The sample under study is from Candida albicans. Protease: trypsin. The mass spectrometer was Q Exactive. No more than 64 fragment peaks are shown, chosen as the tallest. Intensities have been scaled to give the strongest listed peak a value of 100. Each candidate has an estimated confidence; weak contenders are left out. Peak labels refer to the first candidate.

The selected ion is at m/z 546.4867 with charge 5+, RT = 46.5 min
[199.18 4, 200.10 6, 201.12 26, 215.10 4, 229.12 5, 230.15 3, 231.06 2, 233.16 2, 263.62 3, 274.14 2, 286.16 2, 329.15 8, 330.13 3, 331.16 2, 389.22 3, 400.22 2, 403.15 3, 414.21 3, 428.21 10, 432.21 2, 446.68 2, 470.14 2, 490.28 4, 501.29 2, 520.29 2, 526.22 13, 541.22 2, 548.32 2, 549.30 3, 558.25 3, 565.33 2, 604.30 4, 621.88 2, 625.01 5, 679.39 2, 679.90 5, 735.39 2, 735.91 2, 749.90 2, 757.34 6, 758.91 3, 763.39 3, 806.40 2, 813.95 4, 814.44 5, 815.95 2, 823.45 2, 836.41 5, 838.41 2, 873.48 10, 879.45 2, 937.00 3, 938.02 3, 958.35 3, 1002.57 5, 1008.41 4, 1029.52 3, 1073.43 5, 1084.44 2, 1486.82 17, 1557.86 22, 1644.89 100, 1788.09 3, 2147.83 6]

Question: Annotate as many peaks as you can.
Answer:
1644.89	y15+
201.12	internal IS
1557.86	y14+
1486.82	y13+
428.21	b4+
873.48	y8+
329.15	b3+
200.10	b2+
757.34	b7+
229.12	internal EV
625.01	y17+++
814.44	y15-NH3++
215.10	internal VD
813.95	y15-H2O++
330.13	internal VDD
389.22	y3+
937.00	y17++
403.15	internal SAED
621.88	y11++
679.39	y12++
231.06	internal DD
400.22	y7-NH3++
565.33	y10++
735.39	y13-NH3++
501.29	y9++

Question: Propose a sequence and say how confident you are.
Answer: AQEVVDDVDISAEDIKKGAEKVNQK (confidence 0.99)

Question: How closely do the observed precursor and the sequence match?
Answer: Taking 546.4858 as the calculated m/z, the error equals +1.6 ppm.

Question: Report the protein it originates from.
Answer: Asr2p (ASR2, A0A1D8PTU7), residues 145 to 169.